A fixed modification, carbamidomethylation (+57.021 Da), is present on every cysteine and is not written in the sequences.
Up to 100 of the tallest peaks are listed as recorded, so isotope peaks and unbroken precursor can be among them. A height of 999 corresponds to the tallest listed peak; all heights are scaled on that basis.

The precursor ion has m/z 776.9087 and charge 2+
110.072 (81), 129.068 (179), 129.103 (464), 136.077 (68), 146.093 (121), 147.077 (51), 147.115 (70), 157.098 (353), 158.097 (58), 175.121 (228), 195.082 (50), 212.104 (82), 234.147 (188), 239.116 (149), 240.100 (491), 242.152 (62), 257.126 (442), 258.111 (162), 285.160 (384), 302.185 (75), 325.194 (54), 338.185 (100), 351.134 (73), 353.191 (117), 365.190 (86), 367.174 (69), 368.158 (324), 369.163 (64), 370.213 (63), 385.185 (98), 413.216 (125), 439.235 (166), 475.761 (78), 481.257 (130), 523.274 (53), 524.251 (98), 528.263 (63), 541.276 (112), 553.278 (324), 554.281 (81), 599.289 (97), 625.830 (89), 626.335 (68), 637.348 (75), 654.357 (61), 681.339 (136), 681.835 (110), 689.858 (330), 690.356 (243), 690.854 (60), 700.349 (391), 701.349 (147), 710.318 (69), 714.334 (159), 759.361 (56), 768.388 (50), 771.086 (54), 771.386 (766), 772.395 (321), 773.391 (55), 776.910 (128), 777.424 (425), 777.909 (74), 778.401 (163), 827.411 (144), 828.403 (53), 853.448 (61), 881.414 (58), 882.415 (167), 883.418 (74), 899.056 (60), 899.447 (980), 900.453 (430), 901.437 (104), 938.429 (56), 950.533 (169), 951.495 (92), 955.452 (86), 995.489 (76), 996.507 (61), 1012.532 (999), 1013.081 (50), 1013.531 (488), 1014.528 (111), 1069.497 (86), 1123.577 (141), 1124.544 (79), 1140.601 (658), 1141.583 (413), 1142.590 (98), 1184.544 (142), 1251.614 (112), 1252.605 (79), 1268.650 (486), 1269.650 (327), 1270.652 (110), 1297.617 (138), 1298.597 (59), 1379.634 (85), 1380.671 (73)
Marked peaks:
| m/z | ion |
|---|---|
| 175.121 | y(1) +R |
| 338.185 | y(2) +Y |
| 439.235 | y(3) +T |
| 553.278 | y(4) +N |
| 700.349 | y(5) +F |
| 771.386 | y(6) +A |
| 899.447 | y(7) +Q |
| 1012.532 | y(8) +L |
| 1140.601 | y(9) +Q |
| 1268.650 | y(10) +Q |
| 157.098 | b(2) +GV |
| 285.160 | b(3) +Q |
| 413.216 | b(4) +Q |
| 541.276 | b(5) +Q |
| 654.357 | b(6) +L |
| 158.097 | y(1)-NH3 |
| 882.415 | y(7)-NH3 |
| 1251.614 | y(10)-NH3 |
| 625.830 | y(10)-H2O++ |
| 689.858 | y(11)-H2O++ |
| 523.274 | b(5)-H2O |
| 524.251 | b(5)-NH3 |
| 129.103 | a(2) |
| 768.388 | prec-NH3++ |
| 776.910 | prec++ |
| 242.152 | int(QL) |
| 257.126 | int(QQ) |
| 370.213 | int(QQL) |
| 385.185 | int(QQQ) |
| 136.077 | imm(Y) |
| 554.281 | y(4) 13C |
| 626.335 | y(10)-H2O++ 13C |
| 690.356 | y(11)-H2O++ 13C |
| 690.854 | y(11)-H2O++ 13C2 |
| 701.349 | y(5) 13C |
| 772.395 | y(6) 13C |
| 773.391 | y(6) 13C2 |
| 883.418 | y(7)-NH3 13C |
| 900.453 | y(7) 13C |
| 1013.531 | y(8) 13C |
| 1014.528 | y(8) 13C2 |
| 1269.650 | y(10) 13C |
| 1270.652 | y(10) 13C2 |
Top candidate: GVQQQLQAFNTYR (confidence 0.99)
Mods: none; Mass error: +15.1 ppm; Protein match: Spectrin beta chain, non-erythrocytic 1 (SPTBN1, Q01082); Protein's organism: Homo sapiens; Order taken from the database: G1-V2

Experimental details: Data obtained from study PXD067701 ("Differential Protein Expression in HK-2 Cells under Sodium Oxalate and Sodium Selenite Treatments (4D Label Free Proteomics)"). Taxonomy: Homo sapiens. Experimental condition: strain: HK-2; material: cells; treatment: sodium oxalate. Enzymatic digestion was performed using trypsin. Run on Q Exactive, fragmented with HCD.